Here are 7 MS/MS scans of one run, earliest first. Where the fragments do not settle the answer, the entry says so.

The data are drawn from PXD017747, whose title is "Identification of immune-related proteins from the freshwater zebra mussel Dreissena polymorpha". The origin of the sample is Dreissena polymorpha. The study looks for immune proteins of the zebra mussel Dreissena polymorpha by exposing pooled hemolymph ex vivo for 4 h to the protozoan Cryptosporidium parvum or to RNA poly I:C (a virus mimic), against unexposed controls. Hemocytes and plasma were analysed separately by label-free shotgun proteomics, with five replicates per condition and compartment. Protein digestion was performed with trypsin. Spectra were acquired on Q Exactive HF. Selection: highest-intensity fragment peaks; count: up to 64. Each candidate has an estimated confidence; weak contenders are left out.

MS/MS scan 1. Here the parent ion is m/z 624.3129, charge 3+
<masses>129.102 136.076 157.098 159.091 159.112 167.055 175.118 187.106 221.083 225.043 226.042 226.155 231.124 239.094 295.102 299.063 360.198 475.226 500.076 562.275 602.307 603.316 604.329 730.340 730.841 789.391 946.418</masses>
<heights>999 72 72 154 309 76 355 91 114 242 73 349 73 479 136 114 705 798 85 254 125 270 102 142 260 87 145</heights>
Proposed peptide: VSPKHEQFEWKN(deam)GQR (confidence 98%)
Formula: C83H123N25O25
Calculated monoisotopic mass: 1869.9122 Da
Precursor error: +2.5 ppm
Order not shown by the fragments: V1-S2, P3-K4, H5-E9, G13-Q14
Fragment matches: imm W 159.091, a2 159.112, y1 175.118, b2 187.106, internal PK 226.155, y3 360.198, y4 475.226, y13^3+ 562.275, y5 603.316, y11^2+ 730.340, y6 789.391

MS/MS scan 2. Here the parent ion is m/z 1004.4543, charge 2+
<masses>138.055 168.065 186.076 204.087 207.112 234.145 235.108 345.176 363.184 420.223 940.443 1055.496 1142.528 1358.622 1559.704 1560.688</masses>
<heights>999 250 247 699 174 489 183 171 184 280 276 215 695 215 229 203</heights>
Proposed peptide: AYGGVSNSESGGAGTSYVESK as its M+1 isotope (confidence 90%)
Formula: C83H127N23O35
Calculated monoisotopic mass: 2005.8865 Da
Order not shown by the fragments: A1-Y2, G3-V5, S6-N7, S8-E9, G11-V18, S20-K21
Fragment matches: a2 207.112, y2 234.145, b2 235.108, y3-18 345.176, y3 363.184, y11 1055.496, y12 1142.528, y14 1358.622, y16 1559.704

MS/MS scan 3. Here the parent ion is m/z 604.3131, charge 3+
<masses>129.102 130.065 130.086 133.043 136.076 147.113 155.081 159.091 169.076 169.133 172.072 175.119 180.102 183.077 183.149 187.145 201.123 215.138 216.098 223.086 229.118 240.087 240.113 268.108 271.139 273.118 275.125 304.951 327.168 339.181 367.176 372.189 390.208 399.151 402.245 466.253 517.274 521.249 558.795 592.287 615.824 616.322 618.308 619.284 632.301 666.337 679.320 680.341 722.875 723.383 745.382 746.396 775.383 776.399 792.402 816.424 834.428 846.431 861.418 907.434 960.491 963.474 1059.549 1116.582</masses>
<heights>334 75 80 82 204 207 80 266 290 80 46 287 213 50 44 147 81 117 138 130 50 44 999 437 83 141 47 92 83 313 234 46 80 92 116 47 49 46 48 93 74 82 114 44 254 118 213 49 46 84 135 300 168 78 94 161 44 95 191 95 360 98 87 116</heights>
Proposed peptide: TSLRGTAEFTIDDLNR as its M+2 isotope (confidence 90%)
Formula: C76H125N23O28
Calculated monoisotopic mass: 1807.9064 Da
Order not shown by the fragments: T1-E8, L14-N15
Fragment matches: y1 175.119, y3 402.245, y4 517.274, y5 632.301, y6 745.382, b8 816.424, y7 846.431, b9 963.474

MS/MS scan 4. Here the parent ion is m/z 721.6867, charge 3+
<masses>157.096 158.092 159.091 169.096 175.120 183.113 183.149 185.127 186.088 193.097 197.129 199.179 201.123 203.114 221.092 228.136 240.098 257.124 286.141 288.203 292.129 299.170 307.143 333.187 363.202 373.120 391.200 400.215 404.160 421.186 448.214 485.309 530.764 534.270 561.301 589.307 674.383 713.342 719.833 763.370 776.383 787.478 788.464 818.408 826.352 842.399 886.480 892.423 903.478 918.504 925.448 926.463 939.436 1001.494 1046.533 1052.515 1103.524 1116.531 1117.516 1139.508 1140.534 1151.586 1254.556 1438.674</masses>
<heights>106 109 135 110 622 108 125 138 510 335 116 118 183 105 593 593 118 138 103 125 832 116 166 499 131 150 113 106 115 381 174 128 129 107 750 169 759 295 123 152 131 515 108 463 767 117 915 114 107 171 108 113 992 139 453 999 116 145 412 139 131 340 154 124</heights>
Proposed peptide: GAGQGGLALAIDGPAETQINC(cam)K with a sodium ion in place of a proton (+21.982 Da) (unlocalised) (confidence 90%)
Fragment matches: a3 158.092, b3 186.088, y2 307.143, y3-17 404.160, y3 421.186, y9^2+ 530.764, y4 534.270, y13^2+ 719.833, y6 763.370, y14^2+ 776.383, y7 892.423, y18^2+ 925.448, b12 1046.533, b13 1103.524, y10 1117.516, y11 1254.556, y13 1438.674

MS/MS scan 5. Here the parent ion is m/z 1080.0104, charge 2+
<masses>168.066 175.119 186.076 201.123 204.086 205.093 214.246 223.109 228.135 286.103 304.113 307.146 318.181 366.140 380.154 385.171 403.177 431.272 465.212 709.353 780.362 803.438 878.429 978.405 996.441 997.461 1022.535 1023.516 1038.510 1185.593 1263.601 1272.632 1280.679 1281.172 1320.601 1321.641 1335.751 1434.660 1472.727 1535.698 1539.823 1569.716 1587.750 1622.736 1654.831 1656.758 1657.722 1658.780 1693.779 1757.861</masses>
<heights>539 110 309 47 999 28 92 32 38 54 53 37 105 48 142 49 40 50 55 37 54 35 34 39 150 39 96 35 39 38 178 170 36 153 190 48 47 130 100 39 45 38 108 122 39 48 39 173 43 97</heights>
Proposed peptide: FGLFASTNGPGLSESQSTAMR as its M+1 isotope (confidence 90%)
Formula: C92H144N26O32S
Calculated monoisotopic mass: 2157.0161 Da
Order not shown by the fragments: F1-G2, P10-L12, S13-E14, S15-M20
Fragment matches: y1 175.119, b2 205.093, internal SES-18 286.103, internal SES 304.113, b3 318.181, y7 780.362, y9 996.441, y20-17^2+ 997.461, y12 1263.601, y13 1320.601, y14 1434.660, y15 1535.698, y16 1622.736, y17 1693.779

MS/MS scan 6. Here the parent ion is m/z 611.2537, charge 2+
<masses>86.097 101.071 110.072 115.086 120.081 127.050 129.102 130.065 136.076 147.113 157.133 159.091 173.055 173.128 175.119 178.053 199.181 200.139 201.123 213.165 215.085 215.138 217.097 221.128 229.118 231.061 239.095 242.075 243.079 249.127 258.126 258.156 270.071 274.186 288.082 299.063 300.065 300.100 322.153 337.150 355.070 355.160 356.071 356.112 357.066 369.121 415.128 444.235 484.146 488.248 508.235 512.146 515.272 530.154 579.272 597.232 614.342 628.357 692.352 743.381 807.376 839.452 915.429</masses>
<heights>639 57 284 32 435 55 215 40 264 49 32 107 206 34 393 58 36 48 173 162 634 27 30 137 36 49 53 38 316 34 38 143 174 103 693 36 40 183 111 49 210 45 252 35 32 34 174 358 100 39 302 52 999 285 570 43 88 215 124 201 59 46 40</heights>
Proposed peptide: C(pyrocam)VGDDIAWM(ox)R (confidence 70%); else anything else (confidence 30%)
Fragment matches: imm L/I 86.097, imm W 159.091, y1 175.119, a2 215.085, b2 243.079, y2-64 258.156, internal GDD 288.082, b3 300.100, y2 322.153, b4 415.128, y3-64 444.235, y3 508.235, b5-18 512.146, y4-64 515.272, b5 530.154, y4 579.272, y5-64 628.357, y5 692.352, y6-64 743.381, y6 807.376, y8-64 915.429

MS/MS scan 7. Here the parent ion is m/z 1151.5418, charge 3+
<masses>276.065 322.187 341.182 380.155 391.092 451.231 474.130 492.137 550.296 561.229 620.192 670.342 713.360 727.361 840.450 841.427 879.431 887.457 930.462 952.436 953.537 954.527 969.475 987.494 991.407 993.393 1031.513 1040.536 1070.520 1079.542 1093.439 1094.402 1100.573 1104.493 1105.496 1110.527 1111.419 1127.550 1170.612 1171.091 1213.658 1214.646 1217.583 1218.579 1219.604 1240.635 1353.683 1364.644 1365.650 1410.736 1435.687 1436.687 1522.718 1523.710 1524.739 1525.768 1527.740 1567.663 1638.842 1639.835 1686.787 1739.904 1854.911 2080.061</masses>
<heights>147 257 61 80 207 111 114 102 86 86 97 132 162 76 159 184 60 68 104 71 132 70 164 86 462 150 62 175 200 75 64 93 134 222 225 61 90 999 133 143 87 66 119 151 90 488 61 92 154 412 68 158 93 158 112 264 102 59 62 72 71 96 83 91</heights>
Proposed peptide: C(cam)DDTQYTNLPYPKDTIDGLLGTQQYVEFR as its M+2 isotope (confidence 85%); else C(cam)DDTQYTN(deam)LPYPKDTIDGLLGTQQYVEFR as its M+1 isotope (confidence 10%)
The 1 Da shift has two readings: isotope or deamidation.
Formula: C152H228N38O52S
Calculated monoisotopic mass: 3449.6086 Da
Order not shown by the fragments: C1-D2, Y6-L9, P10-Y11, P12-K13, G18-L19, F28-R29
Fragment matches, assuming the first: b2 276.065, y2 322.187, internal PKD 341.182, b3 391.092, y3 451.231, b4-18 474.130, b4 492.137, y4 550.296, b5 620.192, internal PKDTID 670.342, y5 713.360, y6 841.427, y7-17 952.436, y7 969.475, y18^2+ 1040.536, y8 1070.520, b9-18 1093.439, b9-17 1094.402, y9-17 1110.527, b9 1111.419, y9 1127.550, y20^2+ 1170.612, y10 1240.635, y12 1410.736, y13 1525.768, y14 1638.842, y14 13C 1639.835, y15 1739.904, y16 1854.911, y18 2080.061